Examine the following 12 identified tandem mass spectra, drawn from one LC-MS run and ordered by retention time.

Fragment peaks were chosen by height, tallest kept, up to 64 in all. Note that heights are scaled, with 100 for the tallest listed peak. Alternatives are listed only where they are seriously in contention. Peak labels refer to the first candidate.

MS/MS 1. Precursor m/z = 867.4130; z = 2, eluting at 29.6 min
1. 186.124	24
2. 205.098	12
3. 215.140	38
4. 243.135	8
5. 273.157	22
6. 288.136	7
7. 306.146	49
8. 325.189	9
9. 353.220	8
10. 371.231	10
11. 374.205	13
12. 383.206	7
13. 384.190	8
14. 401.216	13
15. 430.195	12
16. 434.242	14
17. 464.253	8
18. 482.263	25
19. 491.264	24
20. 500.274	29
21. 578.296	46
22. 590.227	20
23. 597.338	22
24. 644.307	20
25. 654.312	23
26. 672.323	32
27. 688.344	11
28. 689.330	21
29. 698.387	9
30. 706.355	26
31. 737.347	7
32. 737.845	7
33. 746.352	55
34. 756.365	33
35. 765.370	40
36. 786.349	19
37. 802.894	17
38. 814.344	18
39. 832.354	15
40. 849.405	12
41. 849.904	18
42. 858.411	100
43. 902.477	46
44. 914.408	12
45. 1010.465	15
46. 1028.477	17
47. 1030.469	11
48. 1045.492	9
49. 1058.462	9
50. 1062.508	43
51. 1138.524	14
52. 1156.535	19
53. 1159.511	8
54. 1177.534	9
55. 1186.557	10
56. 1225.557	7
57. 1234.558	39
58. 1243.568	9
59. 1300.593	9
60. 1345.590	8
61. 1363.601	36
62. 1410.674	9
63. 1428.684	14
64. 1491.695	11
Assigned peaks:
858.41  parent-H2O(2+)
746.35  y13(2+)
306.15  y2
578.30  y5
902.48  y8
1062.51  y9
765.37  b14(2+)
1234.56  y11
215.14  a2
1363.60  y12
756.37  b14-H2O(2+)
672.32  b6
500.27  b4
706.36  y6
482.26  b4-H2O
186.12  int GK
491.26  y4
654.31  b6-H2O
597.34  int PVQSGK
273.16  int SGK
689.33  y6-NH3
1156.54  b10
814.34  b7-H2O
1028.48  b9
802.89  y14(2+)
1010.47  b9-H2O
832.35  b7
434.24  y3
1138.52  b10-H2O
1428.68  b13
374.21  int SGKT
401.22  int QSGK
205.10  y1
430.20  int KEGD
1491.70  y13
688.34  y6-H2O
371.23  b3
1410.67  b13-H2O
1300.59  b12
1243.57  b11
325.19  int PVQ
1177.53  y10
1345.59  y12-H2O
353.22  b3-H2O
243.14  b2
737.85  y13-NH3(2+)
737.35  y13-H2O(2+)
288.14  y2-H2O
1225.56  b11-H2O
ID: EIKEGDC[Carbamidomethyl]PVQSGKTW (99%)
Molecular formula: C74H116N20O26S; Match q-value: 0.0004

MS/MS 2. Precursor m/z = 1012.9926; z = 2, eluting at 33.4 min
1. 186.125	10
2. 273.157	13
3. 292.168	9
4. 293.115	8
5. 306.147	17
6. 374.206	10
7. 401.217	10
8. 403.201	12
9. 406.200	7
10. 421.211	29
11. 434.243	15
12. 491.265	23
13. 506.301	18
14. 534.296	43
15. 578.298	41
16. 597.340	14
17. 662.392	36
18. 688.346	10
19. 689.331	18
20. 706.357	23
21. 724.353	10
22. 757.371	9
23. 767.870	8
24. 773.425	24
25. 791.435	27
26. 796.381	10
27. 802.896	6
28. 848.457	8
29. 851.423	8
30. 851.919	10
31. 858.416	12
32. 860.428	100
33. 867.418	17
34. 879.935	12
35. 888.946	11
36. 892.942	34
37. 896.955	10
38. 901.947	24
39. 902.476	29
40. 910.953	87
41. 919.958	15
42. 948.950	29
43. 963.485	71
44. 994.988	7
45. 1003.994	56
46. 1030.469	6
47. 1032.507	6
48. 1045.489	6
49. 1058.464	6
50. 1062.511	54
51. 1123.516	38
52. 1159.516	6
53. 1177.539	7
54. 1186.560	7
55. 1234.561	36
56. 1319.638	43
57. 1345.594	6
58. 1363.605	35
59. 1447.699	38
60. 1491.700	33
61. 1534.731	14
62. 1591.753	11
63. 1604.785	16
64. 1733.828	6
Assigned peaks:
860.43  b15(2+)
910.95  b16(2+)
963.49  b8
1003.99  parent-H2O(2+)
1062.51  y9
534.30  b4
1319.64  b11
578.30  y5
1123.52  b9
1447.70  b12
662.39  b5
1234.56  y11
1363.61  y12
1491.70  y13
421.21  b3
948.95  y16(2+)
902.48  y8
791.44  b6
901.95  b16-H2O(2+)
773.43  b6-H2O
706.36  y6
491.27  y4
689.33  y6-NH3
506.30  a4
867.42  y15(2+)
306.15  y2
1604.79  y14
434.24  y3
1534.73  b13
597.34  int PVQSGK
273.16  int SGK
858.42  y15-H2O(2+)
403.20  b3-H2O
1591.75  b14
186.13  int GK
851.92  b15-NH3(2+)
374.21  int SGKT
796.38  b14(2+)
724.35  b12(2+)
401.22  int QSGK
688.35  y6-H2O
292.17  b2
293.12  int YE
848.46  b7
767.87  b13(2+)
851.42  b15-H2O(2+)
406.20  int YEI
1177.54  y10
1345.59  y12-H2O
1045.49  y9-NH3
802.90  y14(2+)
1733.83  y15
ID: KYEIKEGDC[Carbamidomethyl]PVQSGKTW (99%)
Molecular formula: C89H137N23O29S; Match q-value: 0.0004

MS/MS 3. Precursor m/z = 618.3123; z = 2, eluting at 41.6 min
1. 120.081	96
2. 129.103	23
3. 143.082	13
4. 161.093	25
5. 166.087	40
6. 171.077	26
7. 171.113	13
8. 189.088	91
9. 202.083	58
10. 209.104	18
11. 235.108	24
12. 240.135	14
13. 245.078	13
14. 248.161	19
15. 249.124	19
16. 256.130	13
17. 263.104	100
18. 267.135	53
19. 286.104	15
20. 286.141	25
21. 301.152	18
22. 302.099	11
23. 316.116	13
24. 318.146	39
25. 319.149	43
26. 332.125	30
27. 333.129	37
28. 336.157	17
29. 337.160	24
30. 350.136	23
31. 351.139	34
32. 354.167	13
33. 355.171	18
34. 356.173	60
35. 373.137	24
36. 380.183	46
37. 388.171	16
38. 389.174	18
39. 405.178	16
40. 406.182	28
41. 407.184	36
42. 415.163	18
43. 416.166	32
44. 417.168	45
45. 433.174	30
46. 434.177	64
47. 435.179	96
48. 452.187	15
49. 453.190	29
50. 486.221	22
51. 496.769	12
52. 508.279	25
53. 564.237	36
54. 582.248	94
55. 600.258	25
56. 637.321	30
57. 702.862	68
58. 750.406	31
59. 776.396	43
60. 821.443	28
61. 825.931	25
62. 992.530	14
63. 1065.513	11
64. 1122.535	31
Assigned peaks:
380.18  y3
1122.54  y10
750.41  y6
637.32  y5
821.44  y7
508.28  y4
286.14  b3
486.22  b5
171.11  b2
1065.51  y9
ID: IGDEAIEKPTY (90%)
Molecular formula: C55H86N12O20; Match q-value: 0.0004

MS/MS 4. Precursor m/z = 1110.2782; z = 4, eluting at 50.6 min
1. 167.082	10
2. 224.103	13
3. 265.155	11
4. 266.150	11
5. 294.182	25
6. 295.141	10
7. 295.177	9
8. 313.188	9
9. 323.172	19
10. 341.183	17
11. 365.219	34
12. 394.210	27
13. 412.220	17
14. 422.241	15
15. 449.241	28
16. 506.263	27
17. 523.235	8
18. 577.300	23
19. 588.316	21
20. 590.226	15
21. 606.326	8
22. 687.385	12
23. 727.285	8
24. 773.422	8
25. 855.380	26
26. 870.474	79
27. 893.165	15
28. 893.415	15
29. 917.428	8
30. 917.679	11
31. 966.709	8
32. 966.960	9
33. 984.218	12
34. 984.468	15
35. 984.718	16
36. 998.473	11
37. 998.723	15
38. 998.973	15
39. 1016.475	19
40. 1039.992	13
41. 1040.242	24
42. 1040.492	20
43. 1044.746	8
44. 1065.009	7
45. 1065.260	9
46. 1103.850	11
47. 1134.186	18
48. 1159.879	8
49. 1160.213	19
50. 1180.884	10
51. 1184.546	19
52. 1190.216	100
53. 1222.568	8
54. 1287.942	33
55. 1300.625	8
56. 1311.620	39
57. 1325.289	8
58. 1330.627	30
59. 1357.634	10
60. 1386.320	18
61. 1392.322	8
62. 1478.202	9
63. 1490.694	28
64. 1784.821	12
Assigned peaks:
1190.22  b30(3+)
870.47  y9
1311.62  b34(3+)
365.22  int APPV
1287.94  b33(3+)
1330.63  b35(3+)
449.24  y4
506.26  y5
855.38  b7
294.18  int PPV
577.30  y6
1184.55  y21-NH3(2+)
1134.19  b28(3+)
341.18  int GPSV
590.23  b5
422.24  int PPVAG
1784.82  b30(2+)
265.16  y2
266.15  int PAP
1357.63  y24(2+)
313.19  int KPS
295.18  int KPS-H2O
1222.57  b31(3+)
773.42  y8
727.29  b6
523.24  int PPC[Carbamidomethyl]PA
ID: TC[Carbamidomethyl]NVDHKPSNTKVDKTVERKC[Carbamidomethyl]C[Carbamidomethyl]VEC[Carbamidomethyl]PPC[Carbamidomethyl]PAPPVAGPSVF (90%)
Molecular formula: C187H301N55O60S5; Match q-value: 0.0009

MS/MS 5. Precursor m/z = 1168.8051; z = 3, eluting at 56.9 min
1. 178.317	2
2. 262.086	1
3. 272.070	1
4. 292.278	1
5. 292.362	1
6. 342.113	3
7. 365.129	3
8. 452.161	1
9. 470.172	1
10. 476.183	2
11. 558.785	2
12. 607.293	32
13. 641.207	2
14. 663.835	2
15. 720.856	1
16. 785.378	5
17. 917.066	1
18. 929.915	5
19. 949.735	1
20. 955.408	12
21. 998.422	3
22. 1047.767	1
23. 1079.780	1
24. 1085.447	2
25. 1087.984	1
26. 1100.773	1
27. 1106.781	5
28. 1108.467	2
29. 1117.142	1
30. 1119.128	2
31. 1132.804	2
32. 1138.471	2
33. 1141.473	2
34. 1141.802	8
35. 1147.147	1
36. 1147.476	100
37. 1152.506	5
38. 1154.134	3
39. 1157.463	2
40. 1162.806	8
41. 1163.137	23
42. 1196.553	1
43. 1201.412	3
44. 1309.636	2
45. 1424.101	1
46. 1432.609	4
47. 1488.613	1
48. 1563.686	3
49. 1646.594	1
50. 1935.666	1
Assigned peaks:
1147.48  parent-CH4SO(3+)
607.29  b10(2+)
1163.14  parent-NH3(3+)
1162.81  parent-H2O(3+)
785.38  b13(2+)
929.92  b15(2+)
1152.51  b19(2+)
1432.61  b23(2+)
365.13  y2
1201.41  y8
663.84  b11(2+)
1309.64  b11-NH3
641.21  y4
1646.59  y12
1935.67  y14
1196.55  b10-NH3
720.86  b12(2+)
1087.98  b18(2+)
1488.61  b24-NH3(2+)
1424.10  b23-NH3(2+)
ID: [Gln->pyro-Glu]-QVVRSRTC[Carbamidomethyl]QDINEC[Carbamidomethyl]ETTNEC[Carbamidomethyl]REDEM[Oxidation]C[Carbamidomethyl]W (90%)
Molecular formula: C136H214N44O55S5; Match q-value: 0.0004

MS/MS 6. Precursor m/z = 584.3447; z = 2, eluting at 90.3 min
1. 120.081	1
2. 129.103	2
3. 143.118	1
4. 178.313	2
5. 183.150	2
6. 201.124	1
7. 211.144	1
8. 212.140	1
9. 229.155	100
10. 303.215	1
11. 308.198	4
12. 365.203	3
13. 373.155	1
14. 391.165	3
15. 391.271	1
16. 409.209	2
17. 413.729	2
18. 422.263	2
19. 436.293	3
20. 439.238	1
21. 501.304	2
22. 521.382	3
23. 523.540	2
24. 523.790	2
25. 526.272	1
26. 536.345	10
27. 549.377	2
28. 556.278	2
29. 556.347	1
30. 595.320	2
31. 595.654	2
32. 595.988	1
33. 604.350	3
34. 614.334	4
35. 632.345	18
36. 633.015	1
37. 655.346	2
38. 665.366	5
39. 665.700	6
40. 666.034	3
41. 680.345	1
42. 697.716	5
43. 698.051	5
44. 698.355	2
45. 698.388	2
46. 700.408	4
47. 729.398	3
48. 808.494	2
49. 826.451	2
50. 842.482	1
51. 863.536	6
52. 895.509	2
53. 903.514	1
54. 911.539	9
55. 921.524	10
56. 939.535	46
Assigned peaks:
229.16  y2
939.54  b9
632.35  b6
921.52  b9-H2O
536.35  y5
911.54  a9
614.33  b6-H2O
308.20  int PPL
365.20  b7(2+)
604.35  a6
729.40  b7
391.17  int TGTM
413.73  b8(2+)
501.30  b5
826.45  b8
439.24  int MPPL
211.14  y2-H2O
ID: KITGTMPPLPL (99%)
Molecular formula: C54H94N12O14S; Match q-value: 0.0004

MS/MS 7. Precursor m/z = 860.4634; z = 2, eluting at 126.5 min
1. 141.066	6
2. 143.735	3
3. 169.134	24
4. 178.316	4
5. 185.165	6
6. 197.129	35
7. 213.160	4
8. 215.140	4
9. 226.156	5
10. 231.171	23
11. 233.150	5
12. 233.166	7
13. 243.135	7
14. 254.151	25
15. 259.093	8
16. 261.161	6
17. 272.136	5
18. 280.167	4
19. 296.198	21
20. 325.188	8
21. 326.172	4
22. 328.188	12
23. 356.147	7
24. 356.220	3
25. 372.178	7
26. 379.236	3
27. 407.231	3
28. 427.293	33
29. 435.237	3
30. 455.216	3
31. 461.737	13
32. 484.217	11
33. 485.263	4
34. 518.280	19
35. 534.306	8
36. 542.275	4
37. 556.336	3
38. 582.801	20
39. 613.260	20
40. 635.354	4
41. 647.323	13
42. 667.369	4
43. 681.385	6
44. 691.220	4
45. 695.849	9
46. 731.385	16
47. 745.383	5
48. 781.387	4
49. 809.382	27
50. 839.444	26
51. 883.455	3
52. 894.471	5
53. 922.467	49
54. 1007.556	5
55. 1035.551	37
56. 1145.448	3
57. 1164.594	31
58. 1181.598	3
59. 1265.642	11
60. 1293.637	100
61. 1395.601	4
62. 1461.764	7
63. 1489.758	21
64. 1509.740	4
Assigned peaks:
1293.64  b11
922.47  b8
1035.55  b9
197.13  int PV
427.29  y4
1164.59  b10
809.38  b7
169.13  int PV-CO
231.17  y2
296.20  int PVV
1489.76  b13
613.26  b5
582.80  b10(2+)
518.28  b9(2+)
647.32  b11(2+)
461.74  b8(2+)
1265.64  a11
484.22  b4
695.85  b12(2+)
259.09  int EE
243.14  int LE
356.15  int EEP
1461.76  a13
372.18  int LEE
681.39  int PVLLEE
272.14  b2
745.38  b13(2+)
1007.56  a9
894.47  a8
667.37  y6-H2O
213.16  y2-H2O
326.17  int EPV
215.14  int LE-CO
781.39  a7
485.26  int LLEE
556.34  y5
455.22  int EEPV
356.22  int LLE
ID: RDPDEPVLLEEPVVL (99%)
Molecular formula: C77H126N18O26; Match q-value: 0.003

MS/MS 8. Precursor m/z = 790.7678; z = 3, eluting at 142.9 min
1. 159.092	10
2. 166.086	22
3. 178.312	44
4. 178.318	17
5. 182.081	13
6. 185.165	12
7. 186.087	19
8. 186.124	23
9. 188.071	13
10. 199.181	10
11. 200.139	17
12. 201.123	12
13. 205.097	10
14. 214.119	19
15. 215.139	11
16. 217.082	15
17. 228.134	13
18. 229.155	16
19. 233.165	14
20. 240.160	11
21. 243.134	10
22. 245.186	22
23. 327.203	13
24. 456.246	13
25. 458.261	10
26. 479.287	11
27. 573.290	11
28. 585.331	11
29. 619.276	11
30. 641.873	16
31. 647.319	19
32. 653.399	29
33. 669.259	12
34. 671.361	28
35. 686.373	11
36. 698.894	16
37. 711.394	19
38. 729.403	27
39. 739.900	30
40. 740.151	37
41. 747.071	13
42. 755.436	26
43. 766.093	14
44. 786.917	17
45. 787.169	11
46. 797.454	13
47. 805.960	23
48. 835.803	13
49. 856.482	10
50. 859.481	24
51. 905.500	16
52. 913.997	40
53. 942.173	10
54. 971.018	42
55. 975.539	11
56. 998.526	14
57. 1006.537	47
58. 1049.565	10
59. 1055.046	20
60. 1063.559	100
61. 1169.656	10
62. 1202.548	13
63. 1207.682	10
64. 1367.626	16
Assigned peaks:
1063.56  b19(2+)
1006.54  b18(2+)
971.02  b17(2+)
914.00  b16(2+)
755.44  b13(2+)
805.96  b14(2+)
245.19  y2
1055.05  b19-NH3(2+)
641.87  b11(2+)
698.89  b12(2+)
456.25  b8-NH3(2+)
686.37  b6
585.33  b10(2+)
573.29  b5
1169.66  b10
458.26  b4
856.48  b15(2+)
ID: KTIDDLKNQILNLTTDNANIL (99%)
Molecular formula: C102H176N28O36; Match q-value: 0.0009

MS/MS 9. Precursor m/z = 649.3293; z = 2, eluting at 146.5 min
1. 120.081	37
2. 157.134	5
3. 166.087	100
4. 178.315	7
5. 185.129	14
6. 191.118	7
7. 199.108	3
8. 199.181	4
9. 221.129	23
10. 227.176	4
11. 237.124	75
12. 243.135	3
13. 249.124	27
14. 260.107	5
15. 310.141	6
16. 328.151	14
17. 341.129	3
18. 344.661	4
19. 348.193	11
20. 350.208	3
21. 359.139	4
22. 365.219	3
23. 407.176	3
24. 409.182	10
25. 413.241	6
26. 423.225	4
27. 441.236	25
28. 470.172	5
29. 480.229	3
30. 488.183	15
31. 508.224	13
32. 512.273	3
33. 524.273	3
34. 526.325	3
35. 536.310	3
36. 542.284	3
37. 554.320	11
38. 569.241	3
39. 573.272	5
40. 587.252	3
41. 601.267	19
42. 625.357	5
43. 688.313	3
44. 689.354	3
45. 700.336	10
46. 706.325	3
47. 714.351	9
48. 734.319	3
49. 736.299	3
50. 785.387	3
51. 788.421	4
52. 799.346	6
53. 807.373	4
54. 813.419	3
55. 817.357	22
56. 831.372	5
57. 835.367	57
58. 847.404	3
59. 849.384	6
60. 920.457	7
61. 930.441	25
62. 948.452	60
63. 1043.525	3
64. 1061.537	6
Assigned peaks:
166.09  y1
237.12  y2
948.45  b8
835.37  b7
120.08  imm(F)
249.12  b2
441.24  int PTEI
930.44  b8-H2O
221.13  a2
817.36  b7-H2O
488.18  int C[Carbamidomethyl]PTE
328.15  int PTE
185.13  int IA
508.22  b4
554.32  int PTEII
348.19  b3
920.46  a8
310.14  int PTE-H2O
1061.54  b9
157.13  int IA-CO
625.36  int PTEIIA
260.11  int VC[Carbamidomethyl]
227.18  int II
359.14  int C[Carbamidomethyl]PT
807.37  a7
199.18  int II-CO
480.23  a4
1043.53  b9-H2O
688.31  b6-H2O
350.21  y3
199.11  int PT
243.14  int EI
341.13  int C[Carbamidomethyl]PT-H2O
407.18  int FVC[Carbamidomethyl]
706.33  b6
ID: TFVC[Carbamidomethyl]PTEIIAF (99%)
Molecular formula: C61H92N12O17S; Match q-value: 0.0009

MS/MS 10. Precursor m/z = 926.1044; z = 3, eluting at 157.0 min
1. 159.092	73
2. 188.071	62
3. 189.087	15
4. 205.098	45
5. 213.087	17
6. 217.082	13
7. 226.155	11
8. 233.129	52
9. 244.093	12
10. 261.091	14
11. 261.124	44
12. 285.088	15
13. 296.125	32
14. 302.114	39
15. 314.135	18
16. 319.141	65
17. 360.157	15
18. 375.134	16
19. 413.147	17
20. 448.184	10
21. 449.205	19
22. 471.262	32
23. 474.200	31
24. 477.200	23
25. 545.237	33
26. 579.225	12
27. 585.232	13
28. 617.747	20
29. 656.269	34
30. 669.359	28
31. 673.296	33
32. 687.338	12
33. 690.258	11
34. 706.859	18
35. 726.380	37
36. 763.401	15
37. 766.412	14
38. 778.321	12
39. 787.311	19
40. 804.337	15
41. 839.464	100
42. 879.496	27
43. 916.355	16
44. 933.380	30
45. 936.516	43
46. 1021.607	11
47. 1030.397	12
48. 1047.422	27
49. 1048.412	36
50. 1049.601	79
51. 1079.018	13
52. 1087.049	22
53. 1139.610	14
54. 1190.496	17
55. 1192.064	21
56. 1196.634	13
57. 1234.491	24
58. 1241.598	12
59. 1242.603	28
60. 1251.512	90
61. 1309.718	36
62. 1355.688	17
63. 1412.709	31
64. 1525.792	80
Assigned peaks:
1251.51  y11
1525.79  b14
159.09  imm(W)
319.14  y2
205.10  y1
302.11  y2-NH3
545.24  int PDFNA
471.26  int PYPL
296.13  b3-H2O
474.20  int PDFN
1412.71  b13
1242.60  b11
669.36  int PKSDQI
1234.49  y11-NH3
477.20  b4
449.21  a4
706.86  b13(2+)
314.14  b3
1355.69  b12
375.13  int MEN
763.40  b14(2+)
360.16  int PDF
189.09  a2
217.08  b2
579.23  y4
687.34  b6
778.32  y7
690.26  y6-NH3
448.18  y3
ID: DTPYPLPKSDQIGLPDFNAGAMENW (99%)
Molecular formula: C125H182N30O40S; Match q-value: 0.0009

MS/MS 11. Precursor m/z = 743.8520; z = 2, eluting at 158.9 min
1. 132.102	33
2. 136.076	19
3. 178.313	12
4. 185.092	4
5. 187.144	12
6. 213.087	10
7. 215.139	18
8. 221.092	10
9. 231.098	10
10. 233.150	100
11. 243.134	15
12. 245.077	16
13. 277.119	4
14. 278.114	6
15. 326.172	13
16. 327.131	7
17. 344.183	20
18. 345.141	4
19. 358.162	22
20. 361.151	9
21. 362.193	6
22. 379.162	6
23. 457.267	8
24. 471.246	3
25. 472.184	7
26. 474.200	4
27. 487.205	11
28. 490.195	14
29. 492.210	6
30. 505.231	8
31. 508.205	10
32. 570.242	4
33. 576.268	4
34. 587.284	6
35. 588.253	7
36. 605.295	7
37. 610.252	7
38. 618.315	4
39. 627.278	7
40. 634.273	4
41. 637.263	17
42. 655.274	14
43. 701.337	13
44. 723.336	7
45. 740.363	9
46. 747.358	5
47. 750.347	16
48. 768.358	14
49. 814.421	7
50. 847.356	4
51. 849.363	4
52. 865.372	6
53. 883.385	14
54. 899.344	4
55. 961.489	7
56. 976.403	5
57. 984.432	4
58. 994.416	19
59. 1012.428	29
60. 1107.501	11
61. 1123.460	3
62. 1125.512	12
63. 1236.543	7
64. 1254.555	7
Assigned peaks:
233.15  y2
132.10  y1
1012.43  b9
358.16  int IDE
344.18  y3-H2O
136.08  imm(Y)
994.42  b9-H2O
215.14  y2-H2O
637.26  b6-H2O
245.08  int DE
750.35  b7-H2O
243.13  int EL
768.36  b7
655.27  b6
490.20  b5-H2O
883.39  b8
701.34  y6-H2O
1125.51  b10
1107.50  b10-H2O
487.21  int DELE
213.09  int TE-H2O
231.10  int TE
508.21  b5
221.09  b2
361.15  b4-H2O
740.36  a7
505.23  int EFID
457.27  y4-H2O
961.49  y8-H2O
1254.56  b11
627.28  a6
1236.54  b11-H2O
814.42  y7-H2O
278.11  b3
379.16  b4
865.37  b8-H2O
362.19  y3
345.14  int GGTE
984.43  a9
277.12  int EF
471.25  int IDEL
ID: YGGTEFIDELETL (98%)
Molecular formula: C67H99N13O25; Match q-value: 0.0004

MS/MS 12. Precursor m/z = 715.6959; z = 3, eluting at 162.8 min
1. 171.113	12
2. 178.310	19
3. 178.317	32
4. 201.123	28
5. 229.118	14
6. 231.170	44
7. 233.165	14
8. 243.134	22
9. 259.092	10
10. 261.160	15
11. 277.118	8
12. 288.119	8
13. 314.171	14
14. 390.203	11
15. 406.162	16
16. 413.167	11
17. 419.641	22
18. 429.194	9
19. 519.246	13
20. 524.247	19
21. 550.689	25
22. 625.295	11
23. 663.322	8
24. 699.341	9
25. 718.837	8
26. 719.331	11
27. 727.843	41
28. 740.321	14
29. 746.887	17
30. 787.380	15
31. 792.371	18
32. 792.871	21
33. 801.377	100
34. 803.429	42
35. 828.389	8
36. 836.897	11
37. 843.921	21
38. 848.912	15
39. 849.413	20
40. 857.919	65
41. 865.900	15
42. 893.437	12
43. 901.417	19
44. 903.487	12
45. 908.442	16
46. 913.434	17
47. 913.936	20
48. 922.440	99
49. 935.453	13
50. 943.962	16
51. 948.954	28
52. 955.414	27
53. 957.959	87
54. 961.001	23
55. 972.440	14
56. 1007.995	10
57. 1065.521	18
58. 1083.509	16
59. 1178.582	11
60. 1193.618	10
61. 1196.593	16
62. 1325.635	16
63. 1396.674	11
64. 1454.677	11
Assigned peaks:
801.38  b14(2+)
922.44  b16(2+)
957.96  b17(2+)
857.92  b15(2+)
231.17  y2
727.84  b13(2+)
948.95  b17-H2O(2+)
201.12  int EV-CO
955.41  b9
243.13  int IE
792.87  b14-NH3(2+)
913.94  b16-NH3(2+)
849.41  b15-NH3(2+)
524.25  b5
792.37  b14-H2O(2+)
913.43  b16-H2O(2+)
1325.64  b12
1196.59  b11
1083.51  b10
406.16  int EEF
848.91  b15-H2O(2+)
261.16  int FL
740.32  b7
233.17  int FL-CO
314.17  int LEA
229.12  int EV
519.25  int IEEF
171.11  int AV
625.30  b6
1454.68  b13
390.20  int EFL
1178.58  b11-H2O
719.33  b13-NH3(2+)
259.09  int EE
288.12  b3
718.84  b13-H2O(2+)
663.32  b12(2+)
277.12  int EF
ID: GTEVHTDTNKIEEFLEAVL (99%)
Molecular formula: C94H149N23O34; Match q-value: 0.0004

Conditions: Sample species: Homo sapiens. Conditions of this sample: method: Orbitrap Fusion Lumos, chymotrypsin digest, EThcD. Peptides were produced with chymotrypsin as the protease. Precursors were fragmented using HCD.